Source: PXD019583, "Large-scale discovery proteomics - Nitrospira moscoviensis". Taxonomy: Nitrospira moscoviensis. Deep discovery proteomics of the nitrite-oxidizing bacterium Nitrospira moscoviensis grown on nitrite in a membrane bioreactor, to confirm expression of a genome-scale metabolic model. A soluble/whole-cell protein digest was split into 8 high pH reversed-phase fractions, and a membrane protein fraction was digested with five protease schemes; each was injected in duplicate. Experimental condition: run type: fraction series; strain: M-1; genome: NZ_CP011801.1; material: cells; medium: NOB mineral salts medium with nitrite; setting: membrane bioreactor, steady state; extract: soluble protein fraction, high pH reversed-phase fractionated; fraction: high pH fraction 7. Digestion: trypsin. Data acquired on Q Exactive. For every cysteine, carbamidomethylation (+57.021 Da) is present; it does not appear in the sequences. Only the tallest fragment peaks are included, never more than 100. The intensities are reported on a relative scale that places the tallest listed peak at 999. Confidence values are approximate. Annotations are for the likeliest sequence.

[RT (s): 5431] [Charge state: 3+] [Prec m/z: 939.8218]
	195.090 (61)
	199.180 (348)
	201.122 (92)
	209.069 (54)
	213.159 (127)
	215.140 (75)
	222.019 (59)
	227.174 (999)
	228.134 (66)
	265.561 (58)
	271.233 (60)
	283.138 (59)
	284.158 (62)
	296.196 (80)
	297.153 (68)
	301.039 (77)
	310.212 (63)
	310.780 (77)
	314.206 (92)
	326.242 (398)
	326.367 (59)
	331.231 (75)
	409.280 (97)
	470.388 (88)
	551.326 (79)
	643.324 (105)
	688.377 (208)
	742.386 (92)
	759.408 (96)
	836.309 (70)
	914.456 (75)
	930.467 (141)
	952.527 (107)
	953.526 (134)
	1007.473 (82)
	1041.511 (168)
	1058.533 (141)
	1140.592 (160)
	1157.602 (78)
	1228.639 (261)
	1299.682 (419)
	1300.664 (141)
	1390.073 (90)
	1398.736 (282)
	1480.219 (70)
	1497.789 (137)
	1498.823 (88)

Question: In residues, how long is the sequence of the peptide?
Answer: Its length is 27 residues.

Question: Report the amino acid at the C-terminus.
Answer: Lysine, K.

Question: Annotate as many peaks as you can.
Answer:
y3 +ALK: 331.231
y5 +GY: 551.326
y6 +H: 688.377
y7 +A: 759.408
y9 +NG: 930.467
y10 +Q: 1058.533
y11 +V: 1157.602
y12 +A: 1228.639
y13 +A: 1299.682
y14 +V: 1398.736
y15 +V: 1497.789
y18^2 +DNT: 914.456
b2 +IL: 227.174
b3 +V: 326.242
y3-NH3: 314.206
y7-NH3: 742.386
y10-NH3: 1041.511
y11-NH3: 1140.592
a2: 199.180
internal-TV: 201.122
internal-LV: 213.159
internal-LT: 215.140
internal-VQ: 228.134

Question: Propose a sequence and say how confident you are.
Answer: ILVLTSYAEDNTVVAAVQNGAHGYALK, probability 90%